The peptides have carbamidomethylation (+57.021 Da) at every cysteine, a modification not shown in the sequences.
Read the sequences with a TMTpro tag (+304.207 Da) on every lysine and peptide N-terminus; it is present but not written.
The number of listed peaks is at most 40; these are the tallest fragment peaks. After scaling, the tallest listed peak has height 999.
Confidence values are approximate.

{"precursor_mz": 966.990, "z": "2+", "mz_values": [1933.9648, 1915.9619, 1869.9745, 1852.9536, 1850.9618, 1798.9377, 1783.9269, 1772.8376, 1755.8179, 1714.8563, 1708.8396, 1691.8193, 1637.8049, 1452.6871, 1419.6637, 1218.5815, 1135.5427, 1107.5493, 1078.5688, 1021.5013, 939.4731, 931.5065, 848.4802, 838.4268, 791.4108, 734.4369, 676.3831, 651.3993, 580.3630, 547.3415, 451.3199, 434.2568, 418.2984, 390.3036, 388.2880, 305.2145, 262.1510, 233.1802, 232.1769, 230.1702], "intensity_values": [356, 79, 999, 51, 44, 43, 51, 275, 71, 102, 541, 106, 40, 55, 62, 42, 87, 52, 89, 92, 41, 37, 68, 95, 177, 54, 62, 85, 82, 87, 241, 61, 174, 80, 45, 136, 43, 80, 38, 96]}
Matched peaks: 451.3199 [y1 +K] | 580.3630 [y2 +E] | 651.3993 [y3 +A] | 418.2984 [b1 +I] | 547.3415 [b2 +E] | 676.3831 [b3 +E] | 791.4108 [b4 +D] | 1021.5013 [b6 +TE] | 1135.5427 [b7 +N] | 734.4369 [y4-CH4SO] | 848.4802 [y5-CH4SO] | 1078.5688 [y7-CH4SO] | 1218.5815 [b8-CH4SO] | 390.3036 [a1] | 1107.5493 [a7] | 305.2145 [intact tag]
Match: IEEDTENM(+15.99)AEK - confident
Elemental formula: C68[13C]14H135N15[15N]4O31S
Matched intensity: 32%
Bonds covered: 9 of 10
Organism: Python bivittatus
Precursor neutral mass: 1931.965 Da
Order not shown by the fragments: T5-E6

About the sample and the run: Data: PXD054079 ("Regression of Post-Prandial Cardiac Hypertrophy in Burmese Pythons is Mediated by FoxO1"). Source organism: Python bivittatus. For digestion, trypsin was used. Acquisition was done on Q Exactive HF-X. Fragments with a clear isotope pattern were recalculated as singly charged ions.